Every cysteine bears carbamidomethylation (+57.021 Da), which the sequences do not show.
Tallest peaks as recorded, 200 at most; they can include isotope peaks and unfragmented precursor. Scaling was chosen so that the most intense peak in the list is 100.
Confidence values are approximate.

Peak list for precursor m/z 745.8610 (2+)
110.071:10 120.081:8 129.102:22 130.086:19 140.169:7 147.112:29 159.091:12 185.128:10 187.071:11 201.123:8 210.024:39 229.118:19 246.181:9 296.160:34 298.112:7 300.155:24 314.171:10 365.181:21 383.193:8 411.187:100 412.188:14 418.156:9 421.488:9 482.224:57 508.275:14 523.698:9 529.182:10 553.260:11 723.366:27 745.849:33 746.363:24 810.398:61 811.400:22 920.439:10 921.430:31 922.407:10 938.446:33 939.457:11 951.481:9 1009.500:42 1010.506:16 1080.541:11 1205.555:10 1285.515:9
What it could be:
1. [Gln->pyro-Glu]-QALDAAQSSQDFVK | confident, 99%
Precursor error: +1.7 ppm
Explained intensity: 68%
Backbone bonds with an ion: 9 of 13
Observed mass: 1489.707 Da
Peak labels: b4 (411.187), y7 (810.398), b5 (482.224), y9 (1009.500), b3 (296.160), y8-NH3 (921.430), y1 (147.112), y6 (723.366), int ALD (300.155), y1-H2O (129.102), y7 isotope (811.400), int LD (229.118), y1-NH3 (130.086), y9 isotope (1010.506), b4 isotope (412.188), y4 (508.275), int DA (187.071), b6 (553.260), y8-H2O (920.439), int AL (185.128), int SSQD (418.156), y2 (246.181), int LD-CO (201.123), Imm-F (120.081), a4 (383.193)

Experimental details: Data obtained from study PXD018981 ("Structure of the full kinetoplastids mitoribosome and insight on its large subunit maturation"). The study's record names Leishmania tarentolae and Trypanosoma cruzi cruzi. Proteolysis was carried out with trypsin. Data were collected on Q Exactive.